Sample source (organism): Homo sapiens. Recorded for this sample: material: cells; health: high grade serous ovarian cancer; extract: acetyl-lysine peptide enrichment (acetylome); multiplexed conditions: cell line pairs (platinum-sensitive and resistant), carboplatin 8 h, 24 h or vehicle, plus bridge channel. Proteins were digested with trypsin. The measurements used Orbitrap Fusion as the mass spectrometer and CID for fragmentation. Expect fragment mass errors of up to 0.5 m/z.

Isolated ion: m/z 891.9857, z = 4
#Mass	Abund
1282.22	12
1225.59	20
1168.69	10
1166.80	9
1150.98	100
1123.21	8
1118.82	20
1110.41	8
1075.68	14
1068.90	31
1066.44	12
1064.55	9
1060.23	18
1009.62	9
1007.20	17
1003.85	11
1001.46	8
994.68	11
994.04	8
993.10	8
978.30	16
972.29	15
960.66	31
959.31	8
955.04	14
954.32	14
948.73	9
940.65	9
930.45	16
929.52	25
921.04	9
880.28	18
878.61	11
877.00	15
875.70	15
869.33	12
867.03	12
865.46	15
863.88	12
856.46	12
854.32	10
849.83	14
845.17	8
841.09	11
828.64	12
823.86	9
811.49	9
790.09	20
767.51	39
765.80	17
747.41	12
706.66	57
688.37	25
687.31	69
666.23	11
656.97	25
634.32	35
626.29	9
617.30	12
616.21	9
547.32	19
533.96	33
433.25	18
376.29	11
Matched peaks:
mz,ion
376.29,y1
433.25,y2
547.32,y3
634.32,y4
747.41,y5
790.09,y12++
960.66,y15++
1068.90,y17++
1168.69,y19++
616.21,b4
687.31,b5
1066.44,b9
533.96,b9++
823.86,b14++
929.52,b16++
994.04,b17++
1075.68,b18++
1225.59,b21++
617.30,y4-NH3
688.37,b5 M+1
Proposed peptides:
1. (tmt)-VGETAPPNAYTVTDLVEYSIVIQQLSNGK(tmt)	99%
Modifications: a TMT 6/10/11-plex tag on the N-terminus and a TMT 6/10/11-plex tag on K29
Molecular formula: C154[13C]8H260N36[15N]2O51
Monoisotopic mass: 3563.9129 Da
Explained intensity: 38%
Observed mass: 3563.914 Da